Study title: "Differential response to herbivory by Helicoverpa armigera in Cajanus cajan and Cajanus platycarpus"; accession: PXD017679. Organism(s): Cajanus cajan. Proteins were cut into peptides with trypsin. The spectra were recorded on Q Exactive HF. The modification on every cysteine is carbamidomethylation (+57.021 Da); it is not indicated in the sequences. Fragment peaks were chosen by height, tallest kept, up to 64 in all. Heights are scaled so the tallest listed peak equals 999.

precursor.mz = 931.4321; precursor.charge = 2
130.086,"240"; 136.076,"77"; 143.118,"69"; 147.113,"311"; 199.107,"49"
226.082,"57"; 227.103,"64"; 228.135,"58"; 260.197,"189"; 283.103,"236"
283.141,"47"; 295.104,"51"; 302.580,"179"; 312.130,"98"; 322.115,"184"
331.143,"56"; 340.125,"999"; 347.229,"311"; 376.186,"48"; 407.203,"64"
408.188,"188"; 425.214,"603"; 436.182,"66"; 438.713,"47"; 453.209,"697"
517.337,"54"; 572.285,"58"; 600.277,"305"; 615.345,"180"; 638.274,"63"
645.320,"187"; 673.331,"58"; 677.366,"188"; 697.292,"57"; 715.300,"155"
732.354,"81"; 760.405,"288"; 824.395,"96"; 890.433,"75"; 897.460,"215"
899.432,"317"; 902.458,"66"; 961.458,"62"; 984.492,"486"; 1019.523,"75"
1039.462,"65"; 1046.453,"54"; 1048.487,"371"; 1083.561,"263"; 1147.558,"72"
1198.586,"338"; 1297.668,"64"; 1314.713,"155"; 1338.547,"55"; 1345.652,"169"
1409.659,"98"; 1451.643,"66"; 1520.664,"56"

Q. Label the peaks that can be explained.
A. {"130.086": "y1-NH3", "147.113": "y1", "226.082": "b2", "228.135": "internal-GGL", "260.197": "y2", "283.103": "b3", "312.130": "a4", "322.115": "b4-H2O", "331.143": "internal-CGL", "340.125": "b4", "347.229": "y3", "376.186": "internal-LFD", "425.214": "a5", "436.182": "b5-NH3", "453.209": "b5", "517.337": "y5", "572.285": "a6", "600.277": "b6", "677.366": "y6", "697.292": "b7-H2O", "715.300": "b7", "760.405": "y7-CH4SO", "824.395": "y7", "897.460": "y8-CH4SO", "899.432": "prec-CH4SO++", "961.458": "y8", "984.492": "y9-CH4SO", "1048.487": "y9", "1083.561": "y10-CH4SO", "1147.558": "y10", "1198.586": "y11-CH4SO", "1338.547": "b13-CH4SO", "1345.652": "y12-CH4SO", "1409.659": "y12", "1451.643": "b14-CH4SO"}

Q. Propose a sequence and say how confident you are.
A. (-17.03)-QNGGLFDVSHM(+15.99)CGLSLK
Match probability: 0.99
Alternative assignments: -